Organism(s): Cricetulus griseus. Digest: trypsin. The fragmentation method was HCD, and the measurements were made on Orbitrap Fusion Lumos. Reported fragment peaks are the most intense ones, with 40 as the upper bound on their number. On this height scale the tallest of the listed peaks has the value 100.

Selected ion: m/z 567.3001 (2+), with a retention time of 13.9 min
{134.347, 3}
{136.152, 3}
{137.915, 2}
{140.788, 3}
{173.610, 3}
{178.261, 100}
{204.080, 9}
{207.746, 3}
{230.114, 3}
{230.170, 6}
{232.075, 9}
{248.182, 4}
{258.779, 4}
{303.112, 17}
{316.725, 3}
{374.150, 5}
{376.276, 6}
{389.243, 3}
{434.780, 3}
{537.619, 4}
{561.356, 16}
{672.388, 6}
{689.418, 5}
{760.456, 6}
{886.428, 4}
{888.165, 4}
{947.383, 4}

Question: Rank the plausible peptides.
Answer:
- C[+57.0215]AAAAQGQK[+229.1629] | confident, 99%

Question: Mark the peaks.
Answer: 376.28 y1; 561.36 y3; 689.42 y4; 760.46 y5; 232.08 b2; 303.11 b3; 374.15 b4; 672.39 y4-NH3; 204.08 a2; 230.17 whole tag

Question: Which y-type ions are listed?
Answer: y1, y3, y4 and y5.

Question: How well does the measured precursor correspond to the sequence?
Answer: Compared with the calculated m/z (567.3004), the error amounts to -0.5 ppm.

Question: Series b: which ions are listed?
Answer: b2, b3 and b4.